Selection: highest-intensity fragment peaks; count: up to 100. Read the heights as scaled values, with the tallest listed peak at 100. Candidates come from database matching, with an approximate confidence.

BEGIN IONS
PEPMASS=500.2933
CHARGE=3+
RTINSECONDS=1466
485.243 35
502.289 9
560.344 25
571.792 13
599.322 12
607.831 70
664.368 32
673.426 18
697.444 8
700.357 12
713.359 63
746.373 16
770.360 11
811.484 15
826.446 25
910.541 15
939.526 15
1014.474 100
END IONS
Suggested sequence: RDVNLDLIKVEGK
Certainty: fairly high, 90%
Modified residues: none
Formula: C65H115N19O21
Precursor error: +4.4 ppm
Explained intensity: 37%
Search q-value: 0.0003
Observed mass: 1497.858 Da
Order not fixed by the main ion series: R1-N4, L5-D6, K9-K13
Matched peaks: b6+ 713.359 | b4+ 485.243 | y5+ 560.344 | b7+ 826.446 | y6+ 673.426 | b8+ 939.526

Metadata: The sample was sourced from Arabidopsis thaliana. Conditions of this sample: material: rosette leaf, StrepTactin affinity eluate. Digestion was done with trypsin. Instrument used: Q Exactive.